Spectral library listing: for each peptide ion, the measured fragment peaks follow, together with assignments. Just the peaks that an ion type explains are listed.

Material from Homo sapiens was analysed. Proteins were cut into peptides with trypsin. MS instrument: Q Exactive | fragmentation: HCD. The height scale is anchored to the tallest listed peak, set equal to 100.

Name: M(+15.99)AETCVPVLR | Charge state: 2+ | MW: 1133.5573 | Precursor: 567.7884
84.045; 20 = immonium E-18
86.097; 100 = immonium L/I
102.055; 12 = immonium E
104.053; 9 = immonium M
112.087; 9 = immonium R-17
155.081; 26 = b(2)-64
158.092; 13 = y(1)-17
175.119; 71 = y(1)
191.084; 72 = a(2)
219.080; 52 = b(2)
271.175; 11 = y(2)-17
284.124; 25 = b(3)-64
348.120; 26 = b(3)
450.236; 9 = y(8)-17(2+)
467.303; 15 = y(4)-17
484.323; 63 = y(4)
488.182; 8 = b(5)-64
583.397; 18 = y(5)
686.404; 28 = y(6)
787.452; 57 = y(7)
916.493; 32 = y(8)
987.521; 12 = y(9)
Probability correct: 99%

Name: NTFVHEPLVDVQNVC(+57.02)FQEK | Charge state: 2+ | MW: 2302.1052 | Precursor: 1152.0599
183.149; 9 = internal PL-28
188.102; 12 = a(2)
198.087; 15 = b(2)-18
209.139; 9 = internal VH-28
211.144; 13 = internal PL
214.118; 6 = internal NV
215.101; 6 = internal VD
216.097; 54 = b(2)
228.134; 6 = internal VQ
237.134; 20 = internal VH
239.113; 25 = internal HE-28
243.108; 12 = internal QN
249.098; 28 = internal HE-18
258.108; 11 = internal QE
258.144; 19 = y(2)-18
260.105; 7 = internal VC(+57.02)
267.108; 69 = internal HE
276.158; 11 = y(2)
280.110; 12 = internal C(+57.02)F-28
308.105; 11 = internal C(+57.02)F
310.211; 7 = internal PLV
335.171; 19 = a(3)
342.176; 14 = internal VQN
343.160; 7 = internal DVQ
345.155; 34 = b(3)-18
363.165; 74 = b(3)
366.177; 30 = internal VHE
384.201; 14 = internal FVH
386.202; 22 = y(3)-18
387.186; 26 = y(3)-17
404.213; 15 = y(3)
425.239; 29 = internal PLVD
436.164; 18 = internal C(+57.02)FQ
457.204; 9 = internal DVQN
462.233; 31 = b(4)
513.245; 13 = internal FVHE
524.308; 12 = internal PLVDV
551.281; 34 = y(4)
565.205; 9 = internal C(+57.02)FQE
571.300; 35 = a(5)
581.282; 10 = b(5)-18
582.269; 15 = b(5)-17
599.294; 77 = b(5)
652.371; 12 = internal PLVDVQ
683.321; 10 = y(11)(2+)
694.290; 12 = y(5)-17
700.345; 24 = a(6)
710.328; 15 = b(6)-18
711.315; 88 = y(5)
728.338; 100 = b(6)
810.383; 23 = y(6)
924.423; 29 = y(7)
938.474; 14 = b(8)
1035.458; 14 = y(8)-17
1037.544; 18 = b(9)
1052.484; 16 = y(8)
1134.557; 6 = b(10)-18
1135.547; 7 = b(10)-17
1251.638; 12 = b(11)
1266.579; 24 = y(10)
1365.645; 10 = y(11)
1379.697; 8 = b(12)
1478.740; 6 = y(12)
1493.750; 9 = b(13)
1558.762; 13 = y(13)-17
1575.781; 79 = y(13)
1592.809; 6 = b(14)
1687.815; 7 = y(14)-17
1704.828; 13 = y(14)
1841.875; 12 = y(15)
Probability correct: 99%

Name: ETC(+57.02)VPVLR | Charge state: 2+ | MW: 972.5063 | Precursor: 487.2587
70.066; 57 = immonium P
72.082; 35 = immonium V
74.061; 5 = immonium T
84.045; 8 = immonium E-18
86.097; 100 = immonium L/I
102.055; 14 = a(1)
112.087; 5 = immonium R-17
133.043; 38 = immonium C(cam)
158.092; 7 = y(1)-17
169.133; 9 = internal VP-28
175.119; 47 = y(1)
185.165; 6 = internal VL-28
197.128; 14 = internal VP
203.102; 7 = a(2)
213.086; 11 = b(2)-18
213.160; 4 = internal VL
231.097; 3 = b(2)
232.111; 12 = internal C(+57.02)V-28
242.665; 6 = y(4)(2+)
260.106; 3 = internal C(+57.02)V
271.176; 8 = y(2)-17
288.202; 5 = y(2)
310.212; 3 = internal PVL
373.117; 9 = b(3)-18
387.269; 4 = y(3)
467.297; 8 = y(4)-17
484.323; 87 = y(4)
583.396; 11 = y(5)
743.424; 10 = y(6)
Probability correct: 99%

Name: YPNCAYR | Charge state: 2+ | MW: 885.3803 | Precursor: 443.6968
70.066; 100 = immonium P
87.056; 2 = immonium N
112.087; 2 = immonium R-17
136.075; 74 = immonium Y
158.092; 4 = y(1)-17
175.119; 13 = y(1)
184.107; 3 = internal PN-28
212.102; 8 = internal PN
218.058; 2 = internal NC
233.128; 5 = a(2)
261.124; 3 = b(2)
289.095; 3 = internal NCA
305.125; 1 = y(5)-17(2+)
315.110; 3 = internal PNC
321.155; 5 = y(2)-17
338.182; 7 = y(2)
353.652; 8 = y(6)-17(2+)
362.165; 10 = y(6)(2+)
386.149; 2 = internal PNCA
392.191; 1 = y(3)-17
409.218; 5 = y(3)
495.203; 1 = y(4)-17
512.228; 20 = y(4)
609.248; 9 = y(5)-17
626.274; 34 = y(5)
706.299; 2 = y(6)-17
723.325; 11 = y(6)
Probability correct: 99%

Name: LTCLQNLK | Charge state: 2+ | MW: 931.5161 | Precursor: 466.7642
74.061; 4 = immonium T
84.045; 4 = immonium Q-17
84.081; 5 = immonium K-17
86.097; 100 = immonium L/I
87.056; 4 = immonium N
101.071; 8 = immonium Q
129.102; 11 = y(1)-18
130.086; 3 = y(1)-17
147.112; 8 = y(1)
177.069; 1 = internal TC-28
187.144; 21 = a(2)
189.105; 3 = internal CL-28
197.128; 7 = b(2)-18
200.139; 2 = internal NL-28
205.064; 2 = internal TC
215.139; 7 = b(2)
217.100; 2 = internal CL
228.134; 2 = internal NL
242.149; 4 = internal LQ
243.108; 5 = internal QN
260.196; 6 = y(2)
300.138; 3 = b(3)-18
345.158; 4 = internal CLQ
356.191; 4 = internal LQN
357.213; 3 = y(3)-17
374.238; 7 = y(3)
459.199; 3 = internal CLQN
484.288; 2 = y(4)-18
485.272; 3 = y(4)-17
502.297; 2 = y(4)
615.385; 3 = y(5)
718.393; 9 = y(6)
819.442; 4 = y(7)
Probability correct: 99%